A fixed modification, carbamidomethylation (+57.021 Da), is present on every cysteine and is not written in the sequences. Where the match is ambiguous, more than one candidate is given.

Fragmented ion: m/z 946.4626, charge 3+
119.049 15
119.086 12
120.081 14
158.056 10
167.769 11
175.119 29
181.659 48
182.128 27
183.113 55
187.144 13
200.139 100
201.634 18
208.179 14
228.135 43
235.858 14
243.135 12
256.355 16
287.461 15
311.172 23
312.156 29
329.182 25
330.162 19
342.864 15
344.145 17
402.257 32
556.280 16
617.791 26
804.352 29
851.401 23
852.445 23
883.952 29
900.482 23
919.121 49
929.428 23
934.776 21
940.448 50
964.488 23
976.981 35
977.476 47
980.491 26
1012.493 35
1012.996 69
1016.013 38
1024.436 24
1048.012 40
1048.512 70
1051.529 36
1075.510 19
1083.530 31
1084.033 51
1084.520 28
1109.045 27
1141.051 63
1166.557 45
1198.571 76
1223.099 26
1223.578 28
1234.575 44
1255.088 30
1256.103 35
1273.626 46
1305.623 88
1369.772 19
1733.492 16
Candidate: QVTLDDAAAADELFSILM(ox)GEDVDARR 90%
Modified residues: oxidation on M18 | Backbone bonds with an ion: 10 of 25 | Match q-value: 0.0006 | Protein: DNA gyrase subunit B (gyrB, P9WG45) | Location: 635-660 | Order not shown by the fragments: Q1-V2, L4-D5, A10-D11, E12-D23, A24-R25
Fragment annotation: 120.081 -> imm(F), 175.119 -> y1, 200.139 -> a2, 201.634 -> y3^2, 228.135 -> b2, 243.135 -> internal-EL, 311.172 -> b3-18, 312.156 -> b3-17, 329.182 -> b3, 344.145 -> internal-LDD, 402.257 -> y3, 883.952 -> y15^2, 940.448 -> precursor-18^3, 976.981 -> y17^2, 977.476 -> y17^2 M+1, 980.491 -> y18-64^2, 1012.493 -> y18^2, 1012.996 -> y18^2 M+1, 1016.013 -> y19-64^2, 1048.012 -> y19^2, 1048.512 -> y19^2 M+1, 1051.529 -> y20-64^2, 1083.530 -> y20^2, 1084.033 -> y20^2 M+1, 1109.045 -> y21-64^2, 1141.051 -> y21^2, 1223.099 -> y23-64^2, 1255.088 -> y23^2, 1273.626 -> y11-17, 1305.623 -> y24^2

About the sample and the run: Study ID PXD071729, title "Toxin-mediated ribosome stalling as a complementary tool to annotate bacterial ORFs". The sample derives from Mycobacterium tuberculosis H37Rv. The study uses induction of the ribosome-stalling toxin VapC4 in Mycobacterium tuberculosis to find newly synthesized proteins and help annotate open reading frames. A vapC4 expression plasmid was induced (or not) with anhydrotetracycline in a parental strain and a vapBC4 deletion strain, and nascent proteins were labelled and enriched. Proteins were proteolysed with trypsin. Measured on Orbitrap Eclipse.